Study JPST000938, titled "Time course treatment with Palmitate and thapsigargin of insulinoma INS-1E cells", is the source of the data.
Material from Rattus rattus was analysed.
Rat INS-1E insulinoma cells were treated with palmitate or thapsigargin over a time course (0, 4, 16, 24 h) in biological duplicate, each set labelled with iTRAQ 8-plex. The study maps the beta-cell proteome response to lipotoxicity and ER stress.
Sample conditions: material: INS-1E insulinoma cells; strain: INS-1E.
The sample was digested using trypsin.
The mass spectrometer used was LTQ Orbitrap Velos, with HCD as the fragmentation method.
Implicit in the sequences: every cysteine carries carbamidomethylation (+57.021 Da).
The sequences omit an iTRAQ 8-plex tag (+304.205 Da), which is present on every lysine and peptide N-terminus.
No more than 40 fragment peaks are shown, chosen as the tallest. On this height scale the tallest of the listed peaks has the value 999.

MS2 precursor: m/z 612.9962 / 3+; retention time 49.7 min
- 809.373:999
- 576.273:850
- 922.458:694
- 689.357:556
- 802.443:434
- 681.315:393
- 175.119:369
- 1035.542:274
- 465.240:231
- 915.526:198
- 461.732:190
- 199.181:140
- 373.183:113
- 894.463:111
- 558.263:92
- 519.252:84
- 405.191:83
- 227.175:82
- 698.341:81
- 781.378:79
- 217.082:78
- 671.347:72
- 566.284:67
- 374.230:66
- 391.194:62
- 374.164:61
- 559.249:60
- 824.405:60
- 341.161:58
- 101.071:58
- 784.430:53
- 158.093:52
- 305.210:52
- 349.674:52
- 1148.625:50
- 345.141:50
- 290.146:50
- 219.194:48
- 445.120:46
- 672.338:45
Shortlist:
1. CTDQLLLLGQTDR (confidence 0.99)
Mods: only the fixed ones | Elemental formula: C70[13C]7H133N22[15N]O26S | Intensity explained: 90% | Bond coverage: 11 of 12 | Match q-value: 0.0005 | Measured neutral mass: 1835.967 Da
Identified fragments: y1 at 175.119; y2 at 290.146; y3 at 391.194; y4 at 519.252; y5 at 576.273; y6 at 689.357; y7 at 802.443; y8 at 915.526; b1 at 465.240; b3 at 681.315; b4 at 809.373; b5 at 922.458; b6 at 1035.542; b7 at 1148.625; y1-17 at 158.093; y3-18 at 373.183; y3-17 at 374.164; y5-18 at 558.263; y5-17 at 559.249; y6-18 at 671.347; y6-17 at 672.338; y7-18 at 784.430; a4 at 781.378; a5 at 894.463; internal LL-28 at 199.181; internal TD at 217.082; internal LL at 227.175; internal TDQ at 345.141; immonium Q at 101.071; cleaved tag at 305.210